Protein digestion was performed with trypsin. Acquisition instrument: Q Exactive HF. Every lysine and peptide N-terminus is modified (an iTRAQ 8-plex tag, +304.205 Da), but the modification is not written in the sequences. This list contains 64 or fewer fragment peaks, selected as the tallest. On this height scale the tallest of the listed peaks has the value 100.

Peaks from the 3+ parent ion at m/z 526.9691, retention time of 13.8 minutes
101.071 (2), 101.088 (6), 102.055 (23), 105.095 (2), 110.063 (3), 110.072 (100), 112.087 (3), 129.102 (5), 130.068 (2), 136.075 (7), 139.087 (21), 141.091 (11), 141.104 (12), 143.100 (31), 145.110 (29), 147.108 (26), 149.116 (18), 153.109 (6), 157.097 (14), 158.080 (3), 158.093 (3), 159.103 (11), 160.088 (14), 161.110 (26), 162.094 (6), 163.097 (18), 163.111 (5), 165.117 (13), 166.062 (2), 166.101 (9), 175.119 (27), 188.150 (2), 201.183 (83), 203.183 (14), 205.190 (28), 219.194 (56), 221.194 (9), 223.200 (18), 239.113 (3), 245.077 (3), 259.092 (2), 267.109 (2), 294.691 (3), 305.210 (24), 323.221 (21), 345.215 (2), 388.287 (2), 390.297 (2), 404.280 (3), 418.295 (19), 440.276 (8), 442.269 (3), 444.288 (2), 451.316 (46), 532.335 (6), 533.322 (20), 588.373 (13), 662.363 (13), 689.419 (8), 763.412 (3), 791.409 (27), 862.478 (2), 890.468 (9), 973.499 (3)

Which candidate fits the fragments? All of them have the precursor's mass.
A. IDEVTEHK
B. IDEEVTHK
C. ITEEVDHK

IDEEVTHK (B).

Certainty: 0.99
Peak assignments: 451.316 y1; 588.373 y2; 294.691 y2++; 689.419 y3; 345.215 y3++; 418.295 b1; 533.322 b2; 662.363 b3; 791.409 b4; 890.468 b5; 390.297 a1; 763.412 a4; 862.478 a5; 102.055 immonium E; 110.072 immonium H; 305.210 cleaved tag